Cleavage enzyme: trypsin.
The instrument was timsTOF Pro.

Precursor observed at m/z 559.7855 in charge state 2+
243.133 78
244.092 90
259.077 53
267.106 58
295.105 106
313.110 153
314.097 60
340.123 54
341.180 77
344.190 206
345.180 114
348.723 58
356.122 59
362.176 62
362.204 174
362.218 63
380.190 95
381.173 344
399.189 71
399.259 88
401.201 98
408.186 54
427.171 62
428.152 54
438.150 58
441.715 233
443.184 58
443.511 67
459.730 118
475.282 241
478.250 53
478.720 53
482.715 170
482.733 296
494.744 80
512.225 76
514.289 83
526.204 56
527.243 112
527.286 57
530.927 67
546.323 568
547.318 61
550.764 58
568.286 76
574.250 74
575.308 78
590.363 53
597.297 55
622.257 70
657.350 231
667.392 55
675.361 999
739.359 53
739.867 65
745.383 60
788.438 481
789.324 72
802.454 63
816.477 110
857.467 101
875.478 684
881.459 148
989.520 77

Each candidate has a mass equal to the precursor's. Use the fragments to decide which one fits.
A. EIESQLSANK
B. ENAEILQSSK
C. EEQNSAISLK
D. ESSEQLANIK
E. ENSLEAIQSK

E = ENSLEAIQSK.

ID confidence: almost certain
Fragment annotation: 362.204: y3, 475.282: y4, 546.323: y5, 675.361: y6, 788.438: y7, 875.478: y8, 989.520: y9, 244.092: b2, 344.190: y3-H2O, 345.180: y3-NH3, 657.350: y6-H2O, 857.467: y8-H2O, 313.110: b3-H2O, 314.097: b3-NH3, 739.359: b7-H2O, 243.133: internal LE, 401.201: internal SLEA